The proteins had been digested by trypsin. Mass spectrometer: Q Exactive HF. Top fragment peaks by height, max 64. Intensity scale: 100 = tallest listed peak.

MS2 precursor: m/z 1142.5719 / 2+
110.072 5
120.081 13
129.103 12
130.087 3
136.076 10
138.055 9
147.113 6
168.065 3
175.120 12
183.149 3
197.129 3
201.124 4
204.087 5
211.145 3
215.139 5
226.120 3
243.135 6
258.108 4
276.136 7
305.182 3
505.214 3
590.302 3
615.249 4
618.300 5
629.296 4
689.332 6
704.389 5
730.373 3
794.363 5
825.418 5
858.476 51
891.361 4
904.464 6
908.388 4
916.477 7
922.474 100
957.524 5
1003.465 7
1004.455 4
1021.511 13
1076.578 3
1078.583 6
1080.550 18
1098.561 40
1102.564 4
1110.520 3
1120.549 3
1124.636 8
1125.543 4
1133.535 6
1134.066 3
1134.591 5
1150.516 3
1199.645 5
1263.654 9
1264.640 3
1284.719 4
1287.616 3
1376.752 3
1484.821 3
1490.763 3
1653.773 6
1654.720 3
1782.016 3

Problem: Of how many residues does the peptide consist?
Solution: The peptide has 19 residues.

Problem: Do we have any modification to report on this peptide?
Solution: Yes, this peptide carries oxidation on M6 and oxidation on M15.

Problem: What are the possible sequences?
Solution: ELFQEM(ox)NIELVPPYM(ox)IASK
Probability correct: 0.99
Other possibilities: none close

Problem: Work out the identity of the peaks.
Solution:
- y1, 147.113
- y3, 305.182
- y7, 825.418
- y8, 922.474
- y11, 1263.654
- y12, 1376.752
- y17 2+, 1021.511
- b2, 243.135
- b7, 908.388
- b9, 1150.516
- y1-H2O, 129.103
- y1-NH3, 130.087
- y8-CH4SO, 858.476
- y8-H2O, 904.464
- b5-H2O, 629.296
- b7-NH3, 891.361
- b8-H2O, 1003.465
- b8-NH3, 1004.455
- a2, 215.139
- parent-NH3 2+, 1134.066
- internal VP, 197.129
- internal QE, 258.108
- internal FQ, 276.136
- internal PPYM(ox), 505.214
- internal PPYM(ox)I, 618.300
- internal PPYM(ox)IA, 689.332
- immonium F, 120.081
- immonium Y, 136.076

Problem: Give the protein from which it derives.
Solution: Actin-like protein 6A (ACTL6A, O96019), residues 208 to 226.

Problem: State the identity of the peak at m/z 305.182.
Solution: The ion y3 accounts for m/z 305.182: the last 3 residues (ASK), charge 1+.

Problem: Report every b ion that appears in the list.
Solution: b2, b7 and b9.

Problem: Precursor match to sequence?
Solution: The error is +5.5 ppm relative to the theoretical m/z of 1142.5656.